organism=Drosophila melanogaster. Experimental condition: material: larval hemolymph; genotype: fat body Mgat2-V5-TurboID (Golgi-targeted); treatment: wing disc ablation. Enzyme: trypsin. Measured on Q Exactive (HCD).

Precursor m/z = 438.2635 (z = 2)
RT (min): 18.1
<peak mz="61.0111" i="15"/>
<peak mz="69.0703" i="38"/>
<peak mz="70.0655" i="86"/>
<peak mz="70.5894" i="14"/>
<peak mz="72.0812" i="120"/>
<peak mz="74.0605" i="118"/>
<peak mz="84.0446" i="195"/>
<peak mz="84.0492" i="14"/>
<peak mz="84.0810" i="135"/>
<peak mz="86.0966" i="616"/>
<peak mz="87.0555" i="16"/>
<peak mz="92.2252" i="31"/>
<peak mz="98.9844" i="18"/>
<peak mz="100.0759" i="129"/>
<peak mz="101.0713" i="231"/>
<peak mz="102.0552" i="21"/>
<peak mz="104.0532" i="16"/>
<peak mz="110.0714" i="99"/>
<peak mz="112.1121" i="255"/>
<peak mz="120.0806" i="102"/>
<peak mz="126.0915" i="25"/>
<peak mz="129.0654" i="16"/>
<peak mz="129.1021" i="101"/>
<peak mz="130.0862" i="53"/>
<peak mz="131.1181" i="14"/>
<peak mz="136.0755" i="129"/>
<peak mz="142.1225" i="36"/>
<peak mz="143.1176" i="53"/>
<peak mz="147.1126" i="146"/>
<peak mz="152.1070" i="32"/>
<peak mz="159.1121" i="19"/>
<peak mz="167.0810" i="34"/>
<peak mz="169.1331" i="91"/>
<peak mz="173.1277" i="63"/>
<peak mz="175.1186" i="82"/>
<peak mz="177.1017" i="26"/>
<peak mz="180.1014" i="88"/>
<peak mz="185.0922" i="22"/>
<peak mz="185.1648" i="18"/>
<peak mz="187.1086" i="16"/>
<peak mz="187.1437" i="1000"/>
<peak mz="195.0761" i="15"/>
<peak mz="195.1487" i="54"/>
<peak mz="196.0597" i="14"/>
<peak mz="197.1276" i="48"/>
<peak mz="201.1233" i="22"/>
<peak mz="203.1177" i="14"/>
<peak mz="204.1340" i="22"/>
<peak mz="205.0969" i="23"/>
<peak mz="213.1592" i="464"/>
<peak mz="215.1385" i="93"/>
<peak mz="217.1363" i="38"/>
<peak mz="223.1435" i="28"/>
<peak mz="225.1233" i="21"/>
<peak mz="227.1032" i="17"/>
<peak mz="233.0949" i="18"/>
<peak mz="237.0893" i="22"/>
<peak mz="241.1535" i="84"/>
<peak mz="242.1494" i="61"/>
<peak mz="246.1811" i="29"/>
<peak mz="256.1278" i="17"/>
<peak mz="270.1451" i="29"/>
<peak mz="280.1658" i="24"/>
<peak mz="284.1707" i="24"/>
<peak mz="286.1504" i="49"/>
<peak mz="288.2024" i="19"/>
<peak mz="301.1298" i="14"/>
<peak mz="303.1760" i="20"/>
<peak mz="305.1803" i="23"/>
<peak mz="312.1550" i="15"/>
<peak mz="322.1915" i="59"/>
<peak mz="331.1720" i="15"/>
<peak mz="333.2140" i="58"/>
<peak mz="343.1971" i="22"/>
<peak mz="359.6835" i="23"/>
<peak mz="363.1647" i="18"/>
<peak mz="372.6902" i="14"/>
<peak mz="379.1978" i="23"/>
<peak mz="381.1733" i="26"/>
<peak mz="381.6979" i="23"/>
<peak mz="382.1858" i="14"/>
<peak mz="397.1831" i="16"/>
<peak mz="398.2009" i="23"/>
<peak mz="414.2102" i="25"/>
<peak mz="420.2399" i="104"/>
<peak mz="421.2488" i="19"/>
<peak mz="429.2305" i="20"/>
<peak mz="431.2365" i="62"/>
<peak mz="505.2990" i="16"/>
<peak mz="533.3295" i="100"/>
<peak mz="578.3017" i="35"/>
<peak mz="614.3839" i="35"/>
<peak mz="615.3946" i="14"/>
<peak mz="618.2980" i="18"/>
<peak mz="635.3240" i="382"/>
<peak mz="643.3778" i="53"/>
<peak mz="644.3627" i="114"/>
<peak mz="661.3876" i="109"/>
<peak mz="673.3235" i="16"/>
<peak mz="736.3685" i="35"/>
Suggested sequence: TLQLSSVK (confident)
Molecular formula: C38H70N10O13 | Monoisotopic mass: 874.5124 Da | Error: +0.1 ppm | Bond coverage: 5 of 7 | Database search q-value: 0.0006 | Precursor neutral mass: 874.512 Da | Stretches of unproven order: T1-L2, L4-S5
Identified fragments: 72.0812: V immonium; 74.0605: a1; 84.0446: Q-NH3 immonium; 84.0810: K-NH3 immonium; 86.0966: L/I immonium; 101.0713: Q immonium; 129.1021: y1-H2O; 130.0862: y1-NH3; 147.1126: y1; 187.1437: a2; 197.1276: b2-H2O; 215.1385: b2; 246.1811: y2; 322.1915: y6-H2O 2+; 333.2140: y3; 343.1971: b3; 533.3295: y5; 643.3778: y6-H2O; 644.3627: y6-NH3; 661.3876: y6